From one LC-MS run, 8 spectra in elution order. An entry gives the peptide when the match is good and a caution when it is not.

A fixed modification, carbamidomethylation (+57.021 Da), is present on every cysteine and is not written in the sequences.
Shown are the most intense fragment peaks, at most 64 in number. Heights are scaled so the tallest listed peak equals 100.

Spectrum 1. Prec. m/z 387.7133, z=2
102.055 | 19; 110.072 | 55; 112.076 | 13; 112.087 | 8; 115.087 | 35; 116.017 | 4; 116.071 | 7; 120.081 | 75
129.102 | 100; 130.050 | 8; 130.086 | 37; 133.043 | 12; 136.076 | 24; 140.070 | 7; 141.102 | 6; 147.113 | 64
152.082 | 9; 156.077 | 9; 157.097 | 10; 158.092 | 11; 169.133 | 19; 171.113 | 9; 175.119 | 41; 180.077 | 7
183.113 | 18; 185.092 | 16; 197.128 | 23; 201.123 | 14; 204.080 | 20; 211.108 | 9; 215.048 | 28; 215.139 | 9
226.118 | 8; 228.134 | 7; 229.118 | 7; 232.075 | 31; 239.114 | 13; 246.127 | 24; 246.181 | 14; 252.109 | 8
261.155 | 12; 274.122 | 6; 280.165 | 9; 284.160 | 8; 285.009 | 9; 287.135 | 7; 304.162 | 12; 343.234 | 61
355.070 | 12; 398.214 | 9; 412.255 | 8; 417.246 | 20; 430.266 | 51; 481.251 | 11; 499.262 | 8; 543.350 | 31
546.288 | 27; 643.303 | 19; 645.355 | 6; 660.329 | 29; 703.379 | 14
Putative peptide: ACISPVK
How sure: 99%
Molecular formula: C33H59N9O10S
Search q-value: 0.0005
Explained peaks: y1+ +K 147.113, y2+ +V 246.181, y3+ +P 343.234, y4+ +S 430.266, y5+ +I 543.350, y6+ +C 703.379, b2+ +AC 232.075, y1-H2O+ 129.102, y1-NH3+ 130.086, y4-H2O+ 412.255, a2+ 204.080, SPV internal 284.160, Imm-C(cam) 133.043

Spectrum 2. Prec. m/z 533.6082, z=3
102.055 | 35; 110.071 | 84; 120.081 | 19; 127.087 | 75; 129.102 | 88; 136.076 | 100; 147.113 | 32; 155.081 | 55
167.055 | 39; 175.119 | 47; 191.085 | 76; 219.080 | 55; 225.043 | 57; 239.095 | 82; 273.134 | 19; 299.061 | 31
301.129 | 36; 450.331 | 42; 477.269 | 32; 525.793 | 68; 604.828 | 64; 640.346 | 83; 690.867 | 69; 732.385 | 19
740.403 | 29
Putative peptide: M(ox)ATASAPGRPGPNSLR
How sure: 90%
Molecular formula: C65H111N23O22S
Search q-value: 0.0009
Explained peaks: y1+ +R 175.119, y7+ 740.403, y9++ +GR 477.269, y10++ +P 525.793, y12++ +SA 604.828, y13++ +A 640.346, y14++ +T 690.867, b2+ +M(ox)A 219.080, b2-CH4SO+ 155.081, a2+ 191.085

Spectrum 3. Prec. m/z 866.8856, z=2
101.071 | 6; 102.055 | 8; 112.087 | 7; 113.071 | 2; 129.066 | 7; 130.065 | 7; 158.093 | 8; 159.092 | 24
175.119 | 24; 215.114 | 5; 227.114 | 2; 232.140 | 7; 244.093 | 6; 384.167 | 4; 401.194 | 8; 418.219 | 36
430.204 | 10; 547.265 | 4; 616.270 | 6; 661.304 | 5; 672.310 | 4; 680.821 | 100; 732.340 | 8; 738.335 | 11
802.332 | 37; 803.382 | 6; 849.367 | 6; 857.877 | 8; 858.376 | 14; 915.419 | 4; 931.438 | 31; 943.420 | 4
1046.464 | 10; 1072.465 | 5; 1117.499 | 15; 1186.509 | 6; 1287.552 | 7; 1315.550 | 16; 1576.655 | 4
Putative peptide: GAEDSRADQAANEWGR
How sure: 99%
Molecular formula: C69H105N25O28
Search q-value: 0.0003
Explained peaks: y1+ +R 175.119, y2+ +G 232.140, y3+ +W 418.219, y4+ +E 547.265, y5+ +N 661.304, y6+ +A 732.340, y7+ +A 803.382, y8+ +Q 931.438, y9+ +D 1046.464, y10+ +A 1117.499, y12++ +SR 680.821, y13++ +D 738.335, b2+ +GA 129.066, b6+ 616.270, b8+ +AD 802.332, b11+ +QAA 1072.465, b12+ +N 1186.509, b13+ +E 1315.550, y1-NH3+ 158.093, y2-NH3+ 215.114, y3-NH3+ 401.194, y12-NH3++ 672.310, a2+ 101.071, a13+ 1287.552, parent-H2O++ 857.877, parent-NH3++ 858.376, DQ internal 244.093, DSRA internal 430.204, Imm-E 102.055, Imm-R-NH3 112.087, Imm-W 159.092

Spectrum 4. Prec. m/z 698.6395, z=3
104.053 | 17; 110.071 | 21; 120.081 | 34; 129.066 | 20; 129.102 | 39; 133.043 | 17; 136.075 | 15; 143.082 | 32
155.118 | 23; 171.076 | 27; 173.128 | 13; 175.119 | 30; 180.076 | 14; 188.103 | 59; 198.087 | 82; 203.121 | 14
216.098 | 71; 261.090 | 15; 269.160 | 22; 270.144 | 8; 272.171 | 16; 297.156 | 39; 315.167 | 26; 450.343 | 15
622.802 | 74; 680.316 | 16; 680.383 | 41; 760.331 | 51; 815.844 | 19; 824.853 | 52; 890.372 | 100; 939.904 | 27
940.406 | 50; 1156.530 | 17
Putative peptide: NTVMECDACGMQPARTPR
How sure: 90%
Molecular formula: C81H136N28O29S4
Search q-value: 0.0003
Explained peaks: y1+ +R 175.119, y2+ +P 272.171, y11++ 622.802, y12++ +D 680.316, y13++ +C 760.331, y14++ +E 824.853, y15++ +M 890.372, y16++ +V 939.904, b2+ +NT 216.098, b3+ +V 315.167, y6-NH3+ 680.383, y10-NH3+ 1156.530, y14-H2O++ 815.844, b2-H2O+ 198.087, b3-H2O+ 297.156, a2+ 188.103, ME internal 261.090, Imm-M 104.053, Imm-C(cam) 133.043, y16++ isotope 940.406

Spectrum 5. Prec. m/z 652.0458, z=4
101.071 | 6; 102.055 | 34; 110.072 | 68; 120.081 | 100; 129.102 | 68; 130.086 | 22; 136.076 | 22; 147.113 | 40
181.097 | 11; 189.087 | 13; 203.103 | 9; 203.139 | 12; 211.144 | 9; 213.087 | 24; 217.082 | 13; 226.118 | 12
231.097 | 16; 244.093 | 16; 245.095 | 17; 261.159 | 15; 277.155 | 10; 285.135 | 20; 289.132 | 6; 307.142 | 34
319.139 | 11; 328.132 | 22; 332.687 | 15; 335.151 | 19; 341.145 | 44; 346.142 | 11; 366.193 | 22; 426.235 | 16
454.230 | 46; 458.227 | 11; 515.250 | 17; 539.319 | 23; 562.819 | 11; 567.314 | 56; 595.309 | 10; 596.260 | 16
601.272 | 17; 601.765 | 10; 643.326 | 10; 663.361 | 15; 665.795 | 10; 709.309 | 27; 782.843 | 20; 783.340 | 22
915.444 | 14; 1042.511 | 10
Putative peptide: LPDQLPM(ox)TEFSEGDNHDRTVCK
How sure: 99%
Molecular formula: C108H169N31O40S2
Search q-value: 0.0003
Explained peaks: y1+ +K 147.113, y2+ +C 307.142, y5+ +RTV 663.361, y7+ +HD 915.444, y7++ 458.227, y8++ +N 515.250, y10++ +GD 601.272, y11++ +E 665.795, y12++ +S 709.309, y13++ +F 782.843, b2+ +LP 211.144, b4+ +DQ 454.230, b5+ +L 567.314, y1-H2O+ 129.102, y1-NH3+ 130.086, y2-H2O+ 289.132, a4+ 426.235, a5+ 539.319, SE-CO internal 189.087, TE-CO internal 203.103, PD internal 213.087, SE internal 217.082, TE internal 231.097, DQ internal 244.093, PM(ox) internal 245.095, PM(ox)T-H2O internal 328.132, PDQ internal 341.145, PM(ox)T internal 346.142, Imm-Q 101.071, Imm-E 102.055, Imm-H 110.072, Imm-F 120.081, y13++ isotope 783.340

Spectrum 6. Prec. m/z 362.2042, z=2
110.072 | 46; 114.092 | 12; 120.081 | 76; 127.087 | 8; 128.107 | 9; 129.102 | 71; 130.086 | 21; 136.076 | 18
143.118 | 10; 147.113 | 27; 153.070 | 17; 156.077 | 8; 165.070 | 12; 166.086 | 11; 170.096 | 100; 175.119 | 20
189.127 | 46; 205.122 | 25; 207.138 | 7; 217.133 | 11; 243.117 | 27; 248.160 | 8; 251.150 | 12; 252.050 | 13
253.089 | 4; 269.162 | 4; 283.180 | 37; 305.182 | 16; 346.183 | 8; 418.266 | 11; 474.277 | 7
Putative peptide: no peptide assigned

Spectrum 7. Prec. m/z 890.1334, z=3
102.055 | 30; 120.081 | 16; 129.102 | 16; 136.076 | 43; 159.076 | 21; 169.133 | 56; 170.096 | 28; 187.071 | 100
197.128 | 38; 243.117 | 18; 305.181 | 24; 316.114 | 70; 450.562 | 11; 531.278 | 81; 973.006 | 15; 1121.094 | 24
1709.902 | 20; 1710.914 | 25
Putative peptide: ADELPVVSNLILDRNPYLDPEASK
How sure: 60%
Other contenders: something unlisted [40%]
Explained peaks: y3+ +ASK 305.181, y5+ +PE 531.278, y17++ 973.006, b2+ +AD 187.071, b3+ +E 316.114, y1-H2O+ 129.102, a2+ 159.076, PV-CO internal 169.133, PV internal 197.128, Imm-E 102.055, Imm-Y 136.076

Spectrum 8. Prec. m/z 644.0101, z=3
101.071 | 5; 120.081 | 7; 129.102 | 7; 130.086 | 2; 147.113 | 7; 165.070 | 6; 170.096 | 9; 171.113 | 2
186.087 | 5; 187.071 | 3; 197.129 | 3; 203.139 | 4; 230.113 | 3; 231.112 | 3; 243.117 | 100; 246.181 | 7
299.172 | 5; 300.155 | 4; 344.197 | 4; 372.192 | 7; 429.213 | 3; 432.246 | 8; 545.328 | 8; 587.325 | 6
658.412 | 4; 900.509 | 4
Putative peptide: (pyro)-QFLGQMTQLNQLLGEVK
How sure: 99%
Molecular formula: C86H140N22O26S
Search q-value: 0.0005
Explained peaks: y1+ +K 147.113, y2+ +V 246.181, y4+ +GE 432.246, y5+ +L 545.328, y6+ +L 658.412, y8+ +NQ 900.509, b3+ +(pyro)-QFL 372.192, b4+ +G 429.213, y1-H2O+ 129.102, y1-NH3+ 130.086, a2+ 231.112, a3+ 344.197, LGQ internal 299.172, LGE internal 300.155, Imm-Q 101.071, Imm-F 120.081

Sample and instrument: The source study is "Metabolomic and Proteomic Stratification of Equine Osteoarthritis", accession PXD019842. The sample comes from Equus caballus. Synovial fluid treated with hyaluronidase and filtered; native or ProteoMiner-depleted; trypsin (plus Lys-C for depleted) digestion; nanoLC Q Exactive, 60, 90 or 120 min gradients. Experimental condition: material: synovial fluid; extract: ProteoMiner depleted. Proteins were digested with trypsin. Spectra from Q Exactive.